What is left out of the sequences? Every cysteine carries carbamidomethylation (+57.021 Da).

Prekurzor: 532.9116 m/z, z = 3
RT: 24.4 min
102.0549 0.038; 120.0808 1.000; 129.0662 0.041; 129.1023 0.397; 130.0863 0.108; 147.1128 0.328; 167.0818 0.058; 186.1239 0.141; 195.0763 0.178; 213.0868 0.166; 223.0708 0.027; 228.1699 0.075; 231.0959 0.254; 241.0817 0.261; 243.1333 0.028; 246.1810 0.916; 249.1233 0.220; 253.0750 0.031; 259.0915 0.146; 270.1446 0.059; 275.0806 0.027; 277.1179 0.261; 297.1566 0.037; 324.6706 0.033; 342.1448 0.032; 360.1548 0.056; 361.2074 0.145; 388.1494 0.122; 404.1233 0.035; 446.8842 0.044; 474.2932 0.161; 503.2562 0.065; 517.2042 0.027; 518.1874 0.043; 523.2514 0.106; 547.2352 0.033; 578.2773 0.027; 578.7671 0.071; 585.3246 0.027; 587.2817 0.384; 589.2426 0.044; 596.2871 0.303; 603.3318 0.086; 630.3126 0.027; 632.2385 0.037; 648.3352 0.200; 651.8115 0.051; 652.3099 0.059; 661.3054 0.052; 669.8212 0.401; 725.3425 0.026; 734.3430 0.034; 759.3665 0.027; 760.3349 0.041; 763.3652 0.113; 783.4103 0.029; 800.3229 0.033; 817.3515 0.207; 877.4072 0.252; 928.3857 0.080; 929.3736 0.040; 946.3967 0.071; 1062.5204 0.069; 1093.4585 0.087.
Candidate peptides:
1) EEFEGKNCEIDVK (confidence 0.99)
Modified residues: only the fixed ones
Formula: C67H105N17O26S
Calculated mass: 1595.7137 Da
Mass error: -0.5 ppm
Matched intensity: 78%
Fragment assignments:
a1: 102.0549
imm F: 120.0808
y1-H2O: 129.1023
y1-NH3: 130.0863
y1: 147.1128
int. GK: 186.1239
y2-H2O: 228.1699
a2: 231.0959
b2-H2O: 241.0817
int. EI: 243.1333
y2: 246.1810
int. EF-CO: 249.1233
b2: 259.0915
int. NC: 275.0806
int. EF: 277.1179
y3: 361.2074
b3-H2O: 388.1494
int. NCE: 404.1233
y11³⁺: 446.8842
y4: 474.2932
y8²⁺: 503.2562
int. NCEI: 517.2042
int. CEID: 518.1874
y9-NH3²⁺: 523.2514
y5-H2O: 585.3246
y10-H2O²⁺: 587.2817
y10²⁺: 596.2871
y5: 603.3318
y11-NH3²⁺: 661.3054
y11²⁺: 669.8212
y12-H2O²⁺: 725.3425
y12²⁺: 734.3430
y6: 763.3652
y7: 877.4072
y9: 1062.5204

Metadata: Ion dissociation was performed by HCD. No biological sample was used; the peptides were synthesised.